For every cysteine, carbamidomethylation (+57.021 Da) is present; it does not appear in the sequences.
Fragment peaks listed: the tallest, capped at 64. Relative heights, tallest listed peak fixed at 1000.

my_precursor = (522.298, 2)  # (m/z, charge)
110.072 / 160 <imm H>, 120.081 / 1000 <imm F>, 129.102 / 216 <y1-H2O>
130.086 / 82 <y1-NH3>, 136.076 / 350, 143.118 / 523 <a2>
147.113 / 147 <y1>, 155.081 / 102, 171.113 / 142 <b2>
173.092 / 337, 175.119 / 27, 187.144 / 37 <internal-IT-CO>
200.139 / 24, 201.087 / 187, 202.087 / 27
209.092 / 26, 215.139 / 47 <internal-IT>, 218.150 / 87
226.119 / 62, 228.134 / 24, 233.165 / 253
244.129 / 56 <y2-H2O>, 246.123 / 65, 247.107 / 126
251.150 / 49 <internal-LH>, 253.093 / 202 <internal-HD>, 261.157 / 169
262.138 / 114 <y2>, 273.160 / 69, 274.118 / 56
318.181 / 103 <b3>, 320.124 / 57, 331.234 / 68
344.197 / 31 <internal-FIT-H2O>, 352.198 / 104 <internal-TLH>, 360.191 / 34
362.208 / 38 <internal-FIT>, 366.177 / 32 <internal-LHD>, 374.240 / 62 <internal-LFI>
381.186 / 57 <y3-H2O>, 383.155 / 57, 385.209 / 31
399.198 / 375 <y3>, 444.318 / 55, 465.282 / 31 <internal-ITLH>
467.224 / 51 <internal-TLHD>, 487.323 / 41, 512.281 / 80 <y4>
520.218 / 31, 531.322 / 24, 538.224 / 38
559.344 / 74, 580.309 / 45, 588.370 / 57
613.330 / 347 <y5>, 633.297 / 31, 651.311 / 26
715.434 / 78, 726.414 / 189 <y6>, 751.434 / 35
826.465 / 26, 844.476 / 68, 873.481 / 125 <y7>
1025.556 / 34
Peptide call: GLFITLHDK
Posterior probability: 0.50
Runners-up: GLFITIHDK (0.50)
Mass alone cannot separate the I and L versions.
Measured neutral mass: 1042.581 Da

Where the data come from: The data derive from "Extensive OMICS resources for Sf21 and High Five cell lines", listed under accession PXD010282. Species listed for the study: Spodoptera frugiperda and Trichoplusia ni. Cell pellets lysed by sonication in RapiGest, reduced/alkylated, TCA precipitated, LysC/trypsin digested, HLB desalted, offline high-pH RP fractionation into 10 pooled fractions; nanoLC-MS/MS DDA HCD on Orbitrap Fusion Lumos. Sample conditions: strain: Sf21; material: cells; extract: tryptic peptides, high pH reversed-phase prefractionated; method: MaxQuant Andromeda peak list, HCD FTMS. Proteolytic enzyme: trypsin. Peaks come from MaxQuant's processed lists, in which most multiply charged fragments are given as 1+.